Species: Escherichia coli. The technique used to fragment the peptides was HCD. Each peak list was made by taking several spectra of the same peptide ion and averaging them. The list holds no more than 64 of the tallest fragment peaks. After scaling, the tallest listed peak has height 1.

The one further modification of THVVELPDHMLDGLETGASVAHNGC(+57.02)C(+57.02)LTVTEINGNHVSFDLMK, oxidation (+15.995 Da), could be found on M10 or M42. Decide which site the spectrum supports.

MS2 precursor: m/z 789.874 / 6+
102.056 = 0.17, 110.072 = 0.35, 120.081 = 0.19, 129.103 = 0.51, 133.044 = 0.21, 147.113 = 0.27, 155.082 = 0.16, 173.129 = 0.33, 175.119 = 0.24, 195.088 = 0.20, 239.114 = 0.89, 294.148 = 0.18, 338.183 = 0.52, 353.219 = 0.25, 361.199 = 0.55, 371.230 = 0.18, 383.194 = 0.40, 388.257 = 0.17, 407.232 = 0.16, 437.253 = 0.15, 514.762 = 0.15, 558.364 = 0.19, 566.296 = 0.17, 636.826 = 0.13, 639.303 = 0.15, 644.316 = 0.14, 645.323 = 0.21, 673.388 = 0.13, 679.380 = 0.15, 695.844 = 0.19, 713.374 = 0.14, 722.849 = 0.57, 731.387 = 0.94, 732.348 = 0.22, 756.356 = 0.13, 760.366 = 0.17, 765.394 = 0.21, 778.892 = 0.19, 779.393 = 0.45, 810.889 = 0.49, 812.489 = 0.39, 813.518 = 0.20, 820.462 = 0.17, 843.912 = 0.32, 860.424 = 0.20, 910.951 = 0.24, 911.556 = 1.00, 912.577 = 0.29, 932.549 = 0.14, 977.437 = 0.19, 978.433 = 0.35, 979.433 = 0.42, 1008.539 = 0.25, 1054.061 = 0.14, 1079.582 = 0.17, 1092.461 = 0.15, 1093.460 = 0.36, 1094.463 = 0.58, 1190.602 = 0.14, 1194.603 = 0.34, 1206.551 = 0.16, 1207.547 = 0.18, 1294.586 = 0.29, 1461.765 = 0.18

The site of modification is M42; the peptide is THVVELPDHMLDGLETGASVAHNGC(+57.02)C(+57.02)LTVTEINGNHVSFDLM(+15.99)K. Modification at M42 explains b13^2 at 722.849, b14^2 at 779.393 and y14^2 at 810.889; modification at M10 does not.

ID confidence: very strong
Fragment annotation:
239.114,b2
722.849,b13^2
338.183,b3
129.103,y1-18
810.889,y14^2
779.393,b14^2
110.072,immonium H
843.912,b15^2
147.113,y1
910.951,y16^2
133.044,immonium C(cam)
645.323,y17^3
860.424,y15^2
778.892,y14-64^2
695.844,y12^2
120.081,immonium F
294.148,y2
760.366,y13^2
102.056,immonium E
566.296,b5
407.232,y3
679.380,b6
514.762,b9^2
639.303,y11^2
437.253,b4
636.826,b11^2
756.356,y6